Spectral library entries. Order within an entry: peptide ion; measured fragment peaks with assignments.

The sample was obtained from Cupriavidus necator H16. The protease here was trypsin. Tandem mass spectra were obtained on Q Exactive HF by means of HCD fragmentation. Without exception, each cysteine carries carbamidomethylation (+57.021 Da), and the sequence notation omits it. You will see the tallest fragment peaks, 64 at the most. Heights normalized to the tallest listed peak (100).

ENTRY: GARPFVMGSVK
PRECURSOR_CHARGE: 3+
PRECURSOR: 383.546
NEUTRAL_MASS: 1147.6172
#Mass	norm. int.	annotation
80.055	2
84.045	5
84.081	16	immonium K-NH3
86.097	44
87.045	5
89.060	10
101.071	10	a2
102.055	2
102.068	5
104.053	55	immonium M
110.072	8
115.087	2
120.081	15	immonium F
129.066	2	b2
129.102	24	y1-H2O
130.086	18	y1-NH3
133.086	10
136.076	4
147.113	37	y1
157.134	2
158.097	2
159.112	4
175.119	6
177.112	5
198.123	2
209.595	21
217.134	4
222.640	5
226.119	6
228.171	2	y2-H2O
237.140	5
246.181	15	y2
251.150	60
258.091	11	int(MGS-H2O)
261.141	8	y5²⁺
265.148	5	b5²⁺
276.102	14	int(MGS)
278.174	10
285.167	18	b3
292.171	2
300.684	34
314.682	2	b6²⁺
317.880	13
319.112	2
326.677	3
329.164	7
333.214	7	y3
347.175	8
347.885	7
357.159	6
364.867	4
365.895	2
372.225	13	y4-H2O
373.233	5
390.235	70	y4
474.267	2
501.293	33	a5
510.788	2	y9²⁺
521.276	72	y5
523.275	5
529.289	100	b5
600.362	32	a6
620.344	7	y6
628.357	45	b6
Match probability: 0.99

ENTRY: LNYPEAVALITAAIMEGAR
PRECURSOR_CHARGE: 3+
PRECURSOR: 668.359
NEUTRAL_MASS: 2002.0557
#Mass	norm. int.	annotation
145.097	8	int(TA-CO)
157.134	9	int(AL-CO)
173.092	11	int(TA)
175.119	16	y1
183.113	8
185.128	8	int(AL)
197.129	10
200.140	5	a2
211.108	13	b2-NH3
217.137	11
227.103	7	int(PE)
228.134	70	b2
242.150	8	int(AVA)
244.129	10	int(TAA)
246.156	6	y2
298.140	18	int(PEA)
303.177	31	y3
310.212	6
327.239	5
346.177	5
355.234	5	int(AVAL)
357.214	4	int(ITAA)
359.028	5
369.213	6
381.249	6
391.197	17	b3
397.208	13	int(PEAV)
429.722	8
430.277	4
432.220	28	y4
468.246	11	int(PEAVA)
553.334	5
563.261	69	y5
577.345	7
579.323	8
581.329	18	int(PEAVAL)
584.323	10
619.843	8
631.309	4
676.345	70	y6
688.330	10	b6
694.351	9
694.415	7
700.368	6
744.394	6
747.382	87	y7
765.389	12
770.374	6	b7-NH3
777.450	8
787.398	16	b7
795.460	4
818.419	64	y8
841.409	15	b8-NH3
857.477	5
858.434	35	b8
878.474	7
919.466	100	y9
940.514	5
949.508	6
954.495	10	b9-NH3
971.520	28	b9
1032.551	28	y10
1145.636	9	y11
1216.672	10	y12
Match probability: 0.99

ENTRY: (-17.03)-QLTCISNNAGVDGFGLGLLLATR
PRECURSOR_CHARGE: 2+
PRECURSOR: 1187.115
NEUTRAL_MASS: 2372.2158
#Mass	norm. int.	annotation
175.119	19	y1
187.108	8	int(VD-CO)
215.103	5	int(VD)
243.134	5
246.127	7
262.086	5	int(TC)
276.167	32	y2
325.187	8
326.171	14	b3
342.128	4
343.197	11
347.204	56	y3
361.154	4	int(CIS)
377.182	27
387.162	8	int(SNNA)
395.193	24
413.165	5
458.206	8	a4
460.288	43	y4
468.191	22	b4-H2O
480.281	12
486.201	28	b4
508.277	41
571.291	12	a5
573.372	32	y5
599.285	19	b5
608.307	8
668.308	8	b6-H2O
686.318	18	b6
686.455	10	y6
743.477	50	y7
799.381	5
840.374	5
856.561	10	y8
897.377	14	b8-NH3
911.407	5
913.583	65	y9
914.406	19	b8
951.484	5
967.431	5	b9-H2O
968.414	16	b9-NH3
985.440	62	b9
1025.437	10	b10-NH3
1042.463	5	b10
1060.653	12	y10
1117.673	67	y11
1121.587	10
1124.495	5	b11-NH3
1214.685	6	y12-H2O
1232.700	89	y12
1331.769	19	y13
1370.784	7	y14-H2O
1388.791	100	y14
1459.828	45	y15
1468.845	5
1531.841	8
1532.843	11
1573.871	27	y16
1670.901	6	y17-NH3
1687.913	22	y17
1756.944	6	y18-H2O
1757.922	15	y18-NH3
1774.946	52	y18
1888.042	4	y19
Match probability: 0.99

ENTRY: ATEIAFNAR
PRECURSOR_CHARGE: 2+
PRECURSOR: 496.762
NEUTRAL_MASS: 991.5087
#Mass	norm. int.	annotation
70.066	31
72.082	63
74.061	10	immonium T
83.061	5
84.045	14	immonium E-H2O
84.081	7
86.097	63	immonium L/I
87.056	5	immonium N
88.040	4
100.076	15
101.072	9
102.055	41	immonium E
104.053	7
110.060	4
110.072	25
120.081	39	immonium F
127.087	8
129.066	4
129.103	9
130.087	5
136.076	7
143.118	6
145.097	36	a2
147.113	7
155.082	56	b2-H2O
158.092	4	y1-NH3
159.092	7
171.149	7
173.092	68	b2
175.119	38	y1
185.165	4
186.087	4	int(NA)
197.129	11
201.087	33
201.123	4
203.103	7	int(TE-CO)
213.087	7	int(TE-H2O)
215.139	17	int(EI-CO)
223.156	6
231.098	15	int(TE)
243.134	6	int(EI)
246.156	10	y2
251.150	5
256.129	4
284.124	53	b3-H2O
289.656	5	y5²⁺
300.155	4
302.135	22	b3
343.173	4	y3-NH3
360.199	16	y3
387.224	5
403.230	4
469.251	5
469.324	5
487.759	4	parent-H2O²⁺
507.268	48	y4
544.766	19
578.305	100	y5
582.338	5
594.300	35
643.834	52
691.389	54	y6
708.349	4
820.432	34	y7
Match probability: 0.99

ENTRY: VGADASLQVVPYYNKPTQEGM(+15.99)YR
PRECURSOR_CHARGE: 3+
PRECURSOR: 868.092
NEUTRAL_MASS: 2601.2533
#Mass	norm. int.	annotation
183.113	5
228.134	16	b3
233.128	5	int(PY-CO)
242.150	9	int(LQ)
244.093	11	int(GAD)
261.123	7	int(PY)
315.130	16	int(QEG)
325.151	5	b4-H2O
327.202	7	int(QVV)
329.182	10	int(SLQ)
341.218	9	int(LQV)
343.161	18	b4
369.177	9
386.204	7	a5
410.239	5
414.199	9	b5
424.187	7	int(PYY)
428.250	12	int(SLQV)
483.220	7	b6-H2O
497.234	6
515.246	6
525.266	5
527.319	5
538.230	9	int(PYYN)
542.240	8	y4
596.305	7	b7-H2O
614.315	8	b7
649.297	5
666.325	19	int(PYYNK)
701.825	7	y11²⁺
724.362	6	b8-H2O
742.374	14	b8
765.393	5
799.884	27	y13-CH4SO²⁺
823.356	6
823.873	5
831.883	100	y13²⁺
841.441	17	b9
849.418	10	y14-CH4SO²⁺
849.919	13	y14-CH4SO²⁺ 13C
881.417	45	y14²⁺
899.453	6
930.951	23	y15²⁺
933.442	26	y8-CH4SO
940.514	6	b10
954.471	6
962.980	5	y16-CH4SO²⁺
986.471	17	y16-NH3²⁺
994.980	22	y16²⁺
997.441	64	y8
1020.025	6
1051.524	14	y17²⁺
1063.043	5	y18-CH4SO²⁺
1063.543	9	y18-CH4SO²⁺ 13C
1095.039	18	y18²⁺
1125.538	8	y9
1130.558	7	y19²⁺
1131.059	10	y19²⁺ 13C
1188.573	7
1239.580	10	y10
1252.602	8
1598.759	21	y13-CH4SO
1662.759	45	y13
1761.827	5	y14
Match probability: 0.99

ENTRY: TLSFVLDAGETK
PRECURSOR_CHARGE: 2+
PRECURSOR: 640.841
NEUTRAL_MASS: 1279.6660
#Mass	norm. int.	annotation
101.071	14
102.055	6	immonium E
110.072	7
120.081	20	immonium F
129.102	19	y1-H2O
131.118	10
136.076	12
143.118	6
147.113	5	y1
159.092	7
172.072	5
173.129	4	int(LS-CO)
175.119	11
183.113	4	int(LS-H2O)
185.165	4
187.144	100	a2
197.129	5	b2-H2O
200.103	5
200.140	5
201.124	7	int(LS)
207.113	9	int(SF-CO)
209.438	4
214.155	6
215.139	38	b2
225.123	5
228.134	5
235.108	10	int(SF)
242.150	14
244.108	4
248.161	7	y2
251.103	15
267.117	5
284.161	9	b3-H2O
295.111	4
302.171	8	b3
334.176	5	int(SFV)
361.182	5
370.209	6
385.256	18
403.234	4
408.196	5
410.204	3
431.229	6	b4-H2O
434.225	9	y4
505.262	16	y5
561.299	6
620.289	16	y6
662.347	8
720.405	5
733.373	28	y7
755.405	25
774.437	4
776.948	4
777.373	5
832.444	26	y8
840.978	3
864.406	4
873.505	4
883.501	5
978.447	4
979.516	10	y9
1066.542	44	y10
1097.632	6
1196.702	4
Match probability: 0.99